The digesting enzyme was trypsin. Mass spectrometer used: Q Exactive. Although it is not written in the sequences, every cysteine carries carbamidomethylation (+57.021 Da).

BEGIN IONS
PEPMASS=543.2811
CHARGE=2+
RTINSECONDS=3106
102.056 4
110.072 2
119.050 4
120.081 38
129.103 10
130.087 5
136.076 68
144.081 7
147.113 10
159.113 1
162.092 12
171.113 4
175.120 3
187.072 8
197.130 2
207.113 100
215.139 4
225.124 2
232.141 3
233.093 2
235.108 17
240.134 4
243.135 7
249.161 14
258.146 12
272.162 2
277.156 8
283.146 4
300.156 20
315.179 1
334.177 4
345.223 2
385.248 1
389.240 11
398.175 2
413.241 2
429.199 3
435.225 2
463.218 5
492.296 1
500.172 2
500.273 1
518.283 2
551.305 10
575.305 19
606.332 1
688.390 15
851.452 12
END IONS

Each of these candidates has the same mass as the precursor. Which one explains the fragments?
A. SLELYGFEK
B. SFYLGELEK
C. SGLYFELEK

Candidate B, SFYLGELEK. Ion matches (b and y): 1 for A, 8 for B and 4 for C.

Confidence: 99%
Fragment ions: 207.113 -> a2, 136.076 -> imm Y, 120.081 -> imm F, 300.156 -> internal-LGE, 575.305 -> y5, 235.108 -> b2, 688.390 -> y6, 249.161 -> internal-YL-28, 258.146 -> y2-18, 851.452 -> y7, 389.240 -> y3, 129.103 -> y1-18, 147.113 -> y1, 187.072 -> internal-GE, 277.156 -> internal-YL, 243.135 -> internal-EL, 130.087 -> y1-17, 463.218 -> internal-YLGE, 171.113 -> internal-LG, 102.056 -> imm E, 334.177 -> internal-YLG, 215.139 -> internal-EL-28, 429.199 -> internal-GELE, 413.241 -> internal-LGEL, 518.283 -> y4, 398.175 -> b3, 225.124 -> internal-EL-18, 500.273 -> y4-18